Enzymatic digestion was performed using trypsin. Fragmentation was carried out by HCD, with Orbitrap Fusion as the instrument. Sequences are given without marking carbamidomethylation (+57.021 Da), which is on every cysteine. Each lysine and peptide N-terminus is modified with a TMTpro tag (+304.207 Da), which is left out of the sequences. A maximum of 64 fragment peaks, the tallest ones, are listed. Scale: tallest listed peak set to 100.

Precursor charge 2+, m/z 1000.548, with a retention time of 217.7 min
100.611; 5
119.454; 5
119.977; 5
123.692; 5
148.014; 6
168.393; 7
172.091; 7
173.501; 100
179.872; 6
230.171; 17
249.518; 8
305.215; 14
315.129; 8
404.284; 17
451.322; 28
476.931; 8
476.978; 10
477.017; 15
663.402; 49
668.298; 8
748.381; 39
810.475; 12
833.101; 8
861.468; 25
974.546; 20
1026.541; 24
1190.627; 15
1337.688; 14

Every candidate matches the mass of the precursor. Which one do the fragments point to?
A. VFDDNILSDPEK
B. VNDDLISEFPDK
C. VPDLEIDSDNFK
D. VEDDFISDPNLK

It is B, VNDDLISEFPDK. Number of matched b and y ions: 2 for A, 10 for B, 2 for C and 2 for D.

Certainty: almost certain
Identified fragments: 305.215: cleaved tag, 404.284: b1, 451.322: y1, 663.402: y3, 748.381: b4, 810.475: y4, 861.468: b5, 974.546: b6, 1026.541: y6, 1190.627: b8, 1337.688: b9